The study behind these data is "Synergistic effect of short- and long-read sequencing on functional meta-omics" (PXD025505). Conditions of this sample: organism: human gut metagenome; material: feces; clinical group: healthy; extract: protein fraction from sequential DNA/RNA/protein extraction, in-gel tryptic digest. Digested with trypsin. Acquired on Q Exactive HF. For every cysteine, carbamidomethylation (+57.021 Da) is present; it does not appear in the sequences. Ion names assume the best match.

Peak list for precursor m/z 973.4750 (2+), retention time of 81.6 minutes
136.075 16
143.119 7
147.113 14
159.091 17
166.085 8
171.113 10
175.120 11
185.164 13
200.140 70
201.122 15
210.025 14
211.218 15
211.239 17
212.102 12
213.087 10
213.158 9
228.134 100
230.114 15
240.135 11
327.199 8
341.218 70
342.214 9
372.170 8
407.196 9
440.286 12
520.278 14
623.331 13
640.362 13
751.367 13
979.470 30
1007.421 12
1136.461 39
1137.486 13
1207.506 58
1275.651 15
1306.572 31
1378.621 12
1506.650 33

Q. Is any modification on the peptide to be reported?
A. Negative.

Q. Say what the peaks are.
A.
m/z 147.11: y1+ +K
m/z 407.20: y3+ +ME
m/z 520.28: y4+ +L
m/z 1007.42: y8+
m/z 1136.46: y9+ +E
m/z 1207.51: y10+ +A
m/z 1306.57: y11+ +V
m/z 1506.65: y13+ +EA
m/z 228.13: b2+ +NI
m/z 341.22: b3+ +L
m/z 440.29: b4+ +V
m/z 640.36: b6+ +EA
m/z 623.33: b6-NH3+
m/z 200.14: a2+
m/z 143.12: internal AV-CO
m/z 171.11: internal AV
m/z 185.16: internal LV-CO
m/z 213.16: internal LV

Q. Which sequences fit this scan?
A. NILVEAVAENDEELMEK
Conf.: very strong, 99%

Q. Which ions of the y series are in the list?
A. y1, y3, y4, y8, y9, y10, y11 and y13.

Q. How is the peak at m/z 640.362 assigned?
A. The signal at m/z 640.362 is annotated b6+: the first 6 residues (NILVEA), charge 1+.

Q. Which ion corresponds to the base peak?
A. m/z: 228.134 | Ion: b2+ | Description: the first 2 residues (NI), charge 1+

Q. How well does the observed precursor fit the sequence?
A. That is an error of +0.2 ppm, since the calculated m/z is 973.4748.